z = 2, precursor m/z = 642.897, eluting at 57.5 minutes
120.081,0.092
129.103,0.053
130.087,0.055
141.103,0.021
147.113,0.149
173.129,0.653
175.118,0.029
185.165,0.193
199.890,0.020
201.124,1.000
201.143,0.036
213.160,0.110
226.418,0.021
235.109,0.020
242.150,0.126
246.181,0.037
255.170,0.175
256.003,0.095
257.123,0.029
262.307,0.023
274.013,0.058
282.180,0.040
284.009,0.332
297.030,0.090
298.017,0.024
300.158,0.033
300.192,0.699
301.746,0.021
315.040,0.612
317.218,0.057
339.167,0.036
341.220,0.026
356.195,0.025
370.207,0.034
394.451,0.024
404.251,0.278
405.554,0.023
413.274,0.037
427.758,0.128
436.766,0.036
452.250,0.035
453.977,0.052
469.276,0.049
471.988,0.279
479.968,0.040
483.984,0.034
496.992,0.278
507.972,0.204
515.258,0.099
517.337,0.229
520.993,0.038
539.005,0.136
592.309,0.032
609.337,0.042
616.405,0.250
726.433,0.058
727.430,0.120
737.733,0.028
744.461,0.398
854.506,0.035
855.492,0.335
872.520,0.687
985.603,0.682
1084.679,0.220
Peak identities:
y1-H2O: 129.103
y1-NH3: 130.087
y1: 147.113
a2: 173.129
int(LV-CO): 185.165
b2: 201.124
int(LV): 213.160
int(IQ): 242.150
y2: 246.181
int(QQ): 257.123
b3-H2O: 282.180
b3: 300.192
y3: 317.218
int(VIQ): 341.220
int(QQV): 356.195
int(IQQ): 370.207
y4: 404.251
b4: 413.274
y8-H2O++: 427.758
y8++: 436.766
int(VIQQ): 469.276
y5: 517.337
y6: 616.405
y7-NH3: 727.430
y7: 744.461
y8-H2O: 854.506
y8-NH3: 855.492
y8: 872.520
y9: 985.603
y10: 1084.679
Call: SLVIQQVLSAVK
Certainty: 99%
Modifications: none
Intensity explained: 68%
Cleavages seen: 10 of 11
Source protein: Calcium/calmodulin-dependent protein kinase type 1G (CAMK1G, Q96NX5)
Location: 121-132
Taxon: Homo sapiens
Measured neutral mass: 1283.779 Da
Order not fixed by the main ion series: S1-L2

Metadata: The biological material was derived from Homo sapiens. Fragmentation method: HCD.